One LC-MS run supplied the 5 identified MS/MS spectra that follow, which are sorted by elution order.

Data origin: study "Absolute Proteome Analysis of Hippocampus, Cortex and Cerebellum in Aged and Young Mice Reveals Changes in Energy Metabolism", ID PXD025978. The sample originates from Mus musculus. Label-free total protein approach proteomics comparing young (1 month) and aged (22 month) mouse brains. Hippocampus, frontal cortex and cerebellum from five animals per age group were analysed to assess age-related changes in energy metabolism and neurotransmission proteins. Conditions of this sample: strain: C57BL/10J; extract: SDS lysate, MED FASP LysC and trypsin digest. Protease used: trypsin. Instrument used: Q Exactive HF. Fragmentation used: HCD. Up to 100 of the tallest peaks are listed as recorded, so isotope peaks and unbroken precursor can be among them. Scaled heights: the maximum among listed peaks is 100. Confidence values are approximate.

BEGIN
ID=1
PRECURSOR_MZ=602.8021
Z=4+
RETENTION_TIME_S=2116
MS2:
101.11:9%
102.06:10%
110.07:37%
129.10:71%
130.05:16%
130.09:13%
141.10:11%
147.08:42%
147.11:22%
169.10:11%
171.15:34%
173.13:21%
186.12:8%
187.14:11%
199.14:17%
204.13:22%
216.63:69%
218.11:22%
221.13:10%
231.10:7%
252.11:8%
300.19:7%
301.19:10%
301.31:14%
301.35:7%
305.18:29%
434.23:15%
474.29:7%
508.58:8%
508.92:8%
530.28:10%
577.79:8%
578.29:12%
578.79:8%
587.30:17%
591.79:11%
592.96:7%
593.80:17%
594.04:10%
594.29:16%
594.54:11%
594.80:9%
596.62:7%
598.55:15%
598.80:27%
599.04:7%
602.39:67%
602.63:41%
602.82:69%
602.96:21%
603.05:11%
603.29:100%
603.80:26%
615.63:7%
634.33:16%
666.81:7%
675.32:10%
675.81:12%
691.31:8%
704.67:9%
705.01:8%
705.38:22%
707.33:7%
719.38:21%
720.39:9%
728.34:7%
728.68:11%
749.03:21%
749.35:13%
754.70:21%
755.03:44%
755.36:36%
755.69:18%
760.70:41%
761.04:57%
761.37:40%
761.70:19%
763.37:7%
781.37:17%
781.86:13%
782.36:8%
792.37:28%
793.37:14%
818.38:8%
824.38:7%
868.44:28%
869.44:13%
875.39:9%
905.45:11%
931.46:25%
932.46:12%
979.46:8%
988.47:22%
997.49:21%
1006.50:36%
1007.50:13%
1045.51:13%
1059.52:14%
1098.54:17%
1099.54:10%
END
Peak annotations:
- a1, 101.11
- immonium E, 102.06
- immonium H, 110.07
- y1-H2O, 129.10
- y1-NH3, 130.09
- y1, 147.11
- y2-H2O, 186.12
- y2, 204.13
- y3, 305.18
- y4, 434.23
- b10++, 530.28
- b11++, 587.30
- precursor-NH3++++, 598.55
- precursor-NH3++++ iso1, 598.80
- precursor-NH3++++ iso2, 599.04
- y6, 634.33
- y12-NH3++, 666.81
- y12++, 675.32
- y12++ iso1, 675.81
- y19+++, 704.67
- y19+++ iso1, 705.01
- y7, 705.38
- y20+++, 728.34
- y20+++ iso1, 728.68
- b21+++, 754.70
- b21+++ iso1, 755.03
- b21+++ iso2, 755.36
- b21+++ iso3, 755.69
- y21+++, 760.70
- y21+++ iso1, 761.04
- y21+++ iso2, 761.37
- y21+++ iso3, 761.70
- y14++, 781.37
- y8, 868.44
- y8 iso1, 869.44
- y9-H2O, 979.46
- y9, 997.49
- y10, 1098.54
- y10 iso1, 1099.54
Proposed sequence: KPAPRAPEPN[+0.9840]NHTEYASIETGK (0.90) / KPAPRAPEPNN[+0.9840]HTEYASIETGK (0.05)
Mods: deamidation on N10
Chemical formula: C104H162N30O36
Precursor error: +1.0 ppm
Intensity explained: 42%
Measured neutral mass: 2407.179 Da

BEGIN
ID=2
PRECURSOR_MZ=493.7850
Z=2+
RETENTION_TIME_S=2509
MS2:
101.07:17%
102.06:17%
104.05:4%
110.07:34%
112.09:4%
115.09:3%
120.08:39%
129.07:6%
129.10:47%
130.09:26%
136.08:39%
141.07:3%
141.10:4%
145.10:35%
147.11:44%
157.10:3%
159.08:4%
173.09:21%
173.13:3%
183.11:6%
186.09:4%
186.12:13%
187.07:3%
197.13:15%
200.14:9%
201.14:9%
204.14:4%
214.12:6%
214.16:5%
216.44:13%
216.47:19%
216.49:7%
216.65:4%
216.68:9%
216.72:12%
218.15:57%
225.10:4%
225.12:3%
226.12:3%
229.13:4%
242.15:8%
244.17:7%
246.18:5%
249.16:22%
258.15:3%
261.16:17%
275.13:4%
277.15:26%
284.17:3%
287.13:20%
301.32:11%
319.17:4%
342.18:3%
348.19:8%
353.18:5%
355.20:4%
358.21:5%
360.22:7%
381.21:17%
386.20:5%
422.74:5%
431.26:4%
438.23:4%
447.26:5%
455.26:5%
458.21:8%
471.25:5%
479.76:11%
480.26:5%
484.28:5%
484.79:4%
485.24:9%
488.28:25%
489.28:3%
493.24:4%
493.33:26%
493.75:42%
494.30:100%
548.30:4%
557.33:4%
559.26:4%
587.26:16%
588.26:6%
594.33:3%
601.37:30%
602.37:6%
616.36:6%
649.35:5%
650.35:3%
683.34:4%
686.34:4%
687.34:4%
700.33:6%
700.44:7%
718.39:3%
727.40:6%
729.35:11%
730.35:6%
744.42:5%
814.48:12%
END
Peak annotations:
- y1-H2O, 129.10
- y1-NH3, 130.09
- a2, 145.10
- y1, 147.11
- b2, 173.09
- internal LGA, 242.15
- y2, 261.16
- b3, 287.13
- internal GAVN, 342.18
- a4, 358.21
- y3, 360.22
- b4, 386.20
- y4, 431.26
- y5-NH3, 471.25
- y5, 488.28
- y5 iso1, 489.28
- y6, 601.37
- y6 iso1, 602.37
- y7, 700.44
- y8, 814.48
Proposed sequence: TANVLGAVNK (0.99)
Mods: none
Chemical formula: C42H75N13O14
Precursor error: -0.2 ppm
Intensity explained: 28%
Measured neutral mass: 985.555 Da

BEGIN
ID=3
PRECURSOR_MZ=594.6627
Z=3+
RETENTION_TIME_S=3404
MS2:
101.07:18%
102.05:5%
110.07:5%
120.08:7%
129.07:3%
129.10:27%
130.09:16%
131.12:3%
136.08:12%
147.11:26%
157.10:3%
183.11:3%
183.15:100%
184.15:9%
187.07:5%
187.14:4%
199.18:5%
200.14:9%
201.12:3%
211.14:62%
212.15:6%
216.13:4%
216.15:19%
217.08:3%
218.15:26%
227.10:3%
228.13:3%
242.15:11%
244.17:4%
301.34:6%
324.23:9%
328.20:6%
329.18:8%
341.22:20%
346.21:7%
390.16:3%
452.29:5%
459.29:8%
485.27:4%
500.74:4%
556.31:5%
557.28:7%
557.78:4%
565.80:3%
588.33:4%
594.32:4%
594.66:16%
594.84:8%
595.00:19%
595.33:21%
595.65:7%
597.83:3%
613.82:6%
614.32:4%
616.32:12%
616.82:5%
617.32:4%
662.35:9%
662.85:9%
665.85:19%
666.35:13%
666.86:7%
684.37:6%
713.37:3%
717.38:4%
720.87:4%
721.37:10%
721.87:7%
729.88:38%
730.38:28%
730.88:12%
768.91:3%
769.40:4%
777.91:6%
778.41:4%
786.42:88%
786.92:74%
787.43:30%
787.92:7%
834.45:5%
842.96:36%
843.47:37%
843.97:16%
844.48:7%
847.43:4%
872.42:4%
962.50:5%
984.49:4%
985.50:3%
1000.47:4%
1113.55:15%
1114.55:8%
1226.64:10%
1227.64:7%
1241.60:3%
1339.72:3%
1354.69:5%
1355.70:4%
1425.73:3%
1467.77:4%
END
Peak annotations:
- immonium Q, 101.07
- immonium E, 102.05
- y1-H2O, 129.10
- y1-NH3, 130.09
- y1, 147.11
- a2, 183.15
- a2 iso1, 184.15
- y2-H2O, 200.14
- y2-NH3, 201.12
- b2, 211.14
- b2 iso1, 212.15
- y2, 218.15
- internal QV, 228.13
- internal LQ, 242.15
- b3, 324.23
- y3-H2O, 328.20
- y3-NH3, 329.18
- internal LQV, 341.22
- y3, 346.21
- b4, 452.29
- y4, 459.29
- y9-NH3++, 557.28
- y9-NH3++ iso1, 557.78
- y9++, 565.80
- y5, 588.33
- precursor+++, 594.66
- precursor+++ iso1, 595.00
- precursor+++ iso2, 595.33
- b10++, 597.83
- y10++, 616.32
- y10++ iso1, 616.82
- y10++ iso2, 617.32
- b11++, 662.35
- b11++ iso1, 662.85
- y11++, 665.85
- y11++ iso1, 666.35
- y11++ iso2, 666.86
- y6, 717.38
- y12-H2O++, 720.87
- y12-NH3++, 721.37
- y12-NH3++ iso1, 721.87
- y12++, 729.88
- y12++ iso1, 730.38
- y12++ iso2, 730.88
- y13-NH3++, 777.91
- y13-NH3++ iso1, 778.41
- y13++, 786.42
- y13++ iso1, 786.92
- y13++ iso2, 787.43
- y13++ iso3, 787.92
- y14-NH3++, 834.45
- y14++, 842.96
- y14++ iso1, 843.47
- y14++ iso2, 843.97
- y9-NH3, 1113.55
- y9-NH3 iso1, 1114.55
Proposed sequence: PLLQVTRQEEELQAK (0.99)
Mods: none
Chemical formula: C77H132N22O26
Precursor error: -1.1 ppm
Intensity explained: 82%
Measured neutral mass: 1780.966 Da

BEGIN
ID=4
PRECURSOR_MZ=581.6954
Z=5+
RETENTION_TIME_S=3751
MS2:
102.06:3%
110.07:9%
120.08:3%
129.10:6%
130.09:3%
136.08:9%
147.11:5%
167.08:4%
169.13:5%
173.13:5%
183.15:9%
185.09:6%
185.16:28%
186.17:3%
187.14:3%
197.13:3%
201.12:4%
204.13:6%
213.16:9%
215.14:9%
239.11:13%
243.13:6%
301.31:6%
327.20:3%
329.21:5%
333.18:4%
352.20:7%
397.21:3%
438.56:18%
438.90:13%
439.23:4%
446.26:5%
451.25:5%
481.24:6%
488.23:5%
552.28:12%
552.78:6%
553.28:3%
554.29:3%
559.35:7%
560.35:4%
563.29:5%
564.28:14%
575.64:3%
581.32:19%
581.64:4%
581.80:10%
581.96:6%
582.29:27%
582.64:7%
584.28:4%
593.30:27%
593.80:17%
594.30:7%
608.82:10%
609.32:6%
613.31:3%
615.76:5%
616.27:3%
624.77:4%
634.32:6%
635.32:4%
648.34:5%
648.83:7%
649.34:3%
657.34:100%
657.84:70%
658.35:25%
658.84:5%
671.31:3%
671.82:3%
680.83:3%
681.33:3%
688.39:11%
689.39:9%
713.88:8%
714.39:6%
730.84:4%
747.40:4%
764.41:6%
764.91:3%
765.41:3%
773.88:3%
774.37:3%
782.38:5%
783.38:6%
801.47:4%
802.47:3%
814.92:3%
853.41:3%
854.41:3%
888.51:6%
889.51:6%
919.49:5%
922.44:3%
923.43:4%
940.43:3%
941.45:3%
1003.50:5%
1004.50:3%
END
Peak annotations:
- immonium E, 102.06
- immonium H, 110.07
- immonium F, 120.08
- y1-H2O, 129.10
- y1-NH3, 130.09
- immonium Y, 136.08
- y1, 147.11
- internal IS-CO, 173.13
- a2, 185.16
- a2 iso1, 186.17
- internal TL-CO, 187.14
- internal TL-H2O, 197.13
- internal IS, 201.12
- b2, 213.16
- internal TL, 215.14
- b3, 327.20
- y5++, 329.21
- y11+++, 438.56
- y11+++ iso1, 438.90
- y11+++ iso2, 439.23
- y7++, 451.25
- y9++, 552.28
- y9++ iso1, 552.78
- y9++ iso2, 553.28
- y10++, 608.82
- y10++ iso1, 609.32
- y11-H2O++, 648.34
- y11-NH3++, 648.83
- y11-NH3++ iso1, 649.34
- y11++, 657.34
- y11++ iso1, 657.84
- y11++ iso2, 658.35
- y11++ iso3, 658.84
- y12++, 713.88
- y12++ iso1, 714.39
- b14-H2O++, 730.84
- y13++, 764.41
- y13++ iso1, 764.91
- y13++ iso2, 765.41
- y14++, 814.92
- b9, 1003.50
- b9 iso1, 1004.50
Proposed sequence: VINAAHSFYN[+0.9840]GTTTLPISDEDRTPRK (0.95)
Mods: deamidation on N10
Chemical formula: C126H198N36O43
Precursor error: -0.3 ppm
Intensity explained: 55%
Measured neutral mass: 2903.441 Da

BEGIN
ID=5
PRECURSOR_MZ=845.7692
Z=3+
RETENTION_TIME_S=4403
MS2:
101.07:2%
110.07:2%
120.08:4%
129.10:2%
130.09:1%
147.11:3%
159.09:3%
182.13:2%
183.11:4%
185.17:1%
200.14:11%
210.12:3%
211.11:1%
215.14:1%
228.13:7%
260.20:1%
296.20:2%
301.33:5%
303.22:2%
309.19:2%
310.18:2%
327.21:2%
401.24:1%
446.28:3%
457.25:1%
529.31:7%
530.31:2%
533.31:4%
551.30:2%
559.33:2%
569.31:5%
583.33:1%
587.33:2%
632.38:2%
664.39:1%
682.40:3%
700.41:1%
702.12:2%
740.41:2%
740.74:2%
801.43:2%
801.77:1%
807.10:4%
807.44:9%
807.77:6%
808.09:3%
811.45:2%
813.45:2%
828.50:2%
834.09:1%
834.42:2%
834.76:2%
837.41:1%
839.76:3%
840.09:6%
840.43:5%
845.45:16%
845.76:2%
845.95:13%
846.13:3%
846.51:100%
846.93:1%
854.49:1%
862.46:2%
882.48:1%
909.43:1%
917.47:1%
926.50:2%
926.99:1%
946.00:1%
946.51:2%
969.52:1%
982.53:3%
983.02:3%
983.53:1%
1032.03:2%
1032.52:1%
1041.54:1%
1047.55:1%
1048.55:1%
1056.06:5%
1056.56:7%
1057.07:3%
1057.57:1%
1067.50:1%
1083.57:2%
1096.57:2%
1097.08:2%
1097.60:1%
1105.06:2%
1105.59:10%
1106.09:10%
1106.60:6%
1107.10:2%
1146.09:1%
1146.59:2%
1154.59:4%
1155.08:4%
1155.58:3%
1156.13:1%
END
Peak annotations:
- a1, 101.07
- immonium F, 120.08
- y1-H2O, 129.10
- y1-NH3, 130.09
- y1, 147.11
- immonium W, 159.09
- a2, 200.14
- b2-H2O, 210.12
- b2-NH3, 211.11
- b2, 228.13
- y2, 303.22
- b3-H2O, 309.19
- b3-NH3, 310.18
- b3, 327.21
- b4-NH3, 457.25
- y4, 529.31
- y4 iso1, 530.31
- y6-H3PO4, 740.41
- y7-H3PO4, 811.45
- precursor-H2O+++, 839.76
- precursor-NH3+++, 840.09
- precursor-NH3+++ iso1, 840.43
- b7-NH3, 854.49
- y8-H3PO4, 882.48
- y7, 909.43
- y9-H3PO4, 969.52
- y17-H3PO4++, 982.53
- y18-H3PO4++, 1056.06
- y18-H3PO4++ iso1, 1056.56
- y18-H3PO4++ iso2, 1057.07
- y18-H3PO4++ iso3, 1057.57
- y9, 1067.50
- y10-H3PO4, 1083.57
- y18++, 1105.06
- y19-H3PO4++, 1105.59
- y19-H3PO4++ iso1, 1106.09
- y19-H3PO4++ iso2, 1106.60
- y19-H3PO4++ iso3, 1107.10
- b20-H3PO4++, 1146.09
- b20-H3PO4++ iso1, 1146.59
- y19++, 1154.59
Proposed sequence: QVVFLQRPVTWNSAAQT[+79.9663]PERK (0.98)
Mods: phosphorylation on T17
Chemical formula: C110H176N33O34P
Precursor error: +2.5 ppm
Intensity explained: 34%
Measured neutral mass: 2534.286 Da